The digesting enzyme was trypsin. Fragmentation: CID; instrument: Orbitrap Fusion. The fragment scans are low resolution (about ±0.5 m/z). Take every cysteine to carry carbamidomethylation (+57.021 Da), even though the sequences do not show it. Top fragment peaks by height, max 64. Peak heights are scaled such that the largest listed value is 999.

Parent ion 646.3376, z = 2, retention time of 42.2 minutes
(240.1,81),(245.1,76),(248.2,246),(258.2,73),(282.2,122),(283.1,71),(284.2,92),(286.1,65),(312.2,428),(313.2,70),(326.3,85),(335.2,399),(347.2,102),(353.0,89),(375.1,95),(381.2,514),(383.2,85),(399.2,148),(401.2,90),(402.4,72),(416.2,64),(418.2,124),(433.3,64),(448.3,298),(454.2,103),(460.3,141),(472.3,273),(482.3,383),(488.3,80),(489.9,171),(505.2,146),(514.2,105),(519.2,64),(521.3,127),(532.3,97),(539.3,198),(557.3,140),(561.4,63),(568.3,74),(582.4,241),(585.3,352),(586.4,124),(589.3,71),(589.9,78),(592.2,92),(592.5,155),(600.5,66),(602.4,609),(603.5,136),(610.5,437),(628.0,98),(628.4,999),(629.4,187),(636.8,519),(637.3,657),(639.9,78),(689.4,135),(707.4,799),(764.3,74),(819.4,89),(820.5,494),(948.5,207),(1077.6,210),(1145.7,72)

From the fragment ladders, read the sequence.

From precursor m/z 646.3376 and charge 2+, the neutral mass comes to 1290.661 Da.

y series, read from the C-terminus, starting from water plus a proton (19.018):
y(n) 347.2: +328.2 = a gap (residues unknown)
y(n) 418.2: +71.0 = A
y(n) 505.2: +87.0 = S
y(n) 592.5: +87.3 = S
y(n) 707.4: +114.9 = D
y(n) 820.5: +113.1 = L/I
y(n) 948.5: +128.0 = K/Q
y(n) 1077.6: +129.1 = E
Gap from the last y ion to MH+: 214.1 = possibly D + V, or L/I + T

b ions, from the N-terminus, starting at a proton (1.007):
b(n) 472.3: +471.3 = a gap (residues unknown)
b(n) 585.3: +113.0 = L/I
b(n) 1145.7: +560.4 = a gap (residues unknown)
Between the last b ion and the whole peptide (MH+ - H2O): 128.0 = K/Q

Between the cleavages of b 1145.7 and y 347.2, by the precursor mass: 200.2 = possibly A + E, or L/I + S, or T + V

Reading, N- to C-terminus: <gap 214.1>E(K/Q)LDSSA<gap 200.2>(K/Q) (unresolved stretches are given as masses). L stands for leucine or isoleucine, which have the same mass.

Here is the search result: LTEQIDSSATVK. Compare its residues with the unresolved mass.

214.1: LT, 214.132 by calculation
200.2: TV, 200.116 by calculation
Whole peptide: calculated 1290.667 Da, measured 1290.661.

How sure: very high, 99%
Fragment annotation: {"347.2": "y3", "418.2": "y4", "505.2": "y5", "592.5": "y6", "707.4": "y7", "820.5": "y8", "948.5": "y9", "1077.6": "y10", "539.3": "y10^2", "589.9": "y11^2", "472.3": "b4", "585.3": "b5", "1145.7": "b11", "401.2": "y4-NH3", "488.3": "y5-NH3", "689.4": "y7-H2O", "326.3": "b3-H2O", "454.2": "b4-H2O", "568.3": "b5-NH3", "557.3": "a5", "637.3": "precursor-H2O^2", "586.4": "b5 iso1"}